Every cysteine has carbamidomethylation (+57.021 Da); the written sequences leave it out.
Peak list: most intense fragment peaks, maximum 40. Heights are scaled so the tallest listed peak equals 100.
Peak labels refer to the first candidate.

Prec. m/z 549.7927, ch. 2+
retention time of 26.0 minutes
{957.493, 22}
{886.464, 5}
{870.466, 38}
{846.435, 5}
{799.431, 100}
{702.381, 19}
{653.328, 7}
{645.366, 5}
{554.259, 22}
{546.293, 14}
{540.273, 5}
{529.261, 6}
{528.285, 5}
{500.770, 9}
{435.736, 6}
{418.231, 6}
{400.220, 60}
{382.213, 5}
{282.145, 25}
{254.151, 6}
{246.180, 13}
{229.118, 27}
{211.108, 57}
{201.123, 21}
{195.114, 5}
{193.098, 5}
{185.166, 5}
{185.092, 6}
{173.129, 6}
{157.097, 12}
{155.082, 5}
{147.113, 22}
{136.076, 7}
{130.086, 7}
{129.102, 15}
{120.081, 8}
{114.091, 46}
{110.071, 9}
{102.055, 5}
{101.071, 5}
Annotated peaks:
147.113 y1 +K
246.180 y2 +V
418.231 y4 +GD
546.293 y5 +Q
645.366 y6 +V
702.381 y7 +G
799.431 y8 +P
400.220 y8 2+
870.466 y9 +A
435.736 y9 2+
957.493 y10 +S
229.118 b2 +[+42.0106]-VS
129.102 y1-H2O
130.086 y1-NH3
528.285 y5-H2O
529.261 y5-NH3
211.108 b2-H2O
282.145 b3-H2O
114.091 a1
201.123 a2
155.082 int PG
157.097 int GV
254.151 int PGV
554.259 int PGVQGD
101.071 imm Q
Best hit: [+42.0106]-VSAPGVQGDVK
Confidence: 99%
Theoretical neutral mass: 1097.5717 Da
Precursor mass error: -0.8 ppm
Share of listed intensity explained: 86%
Protein: Neuroblast differentiation-associated protein AHNAK (AHNAK, Q09666)
Observed mass: 1097.571 Da

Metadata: This one is from Homo sapiens. Peptides were generated by digestion with trypsin. Fragmentation: HCD.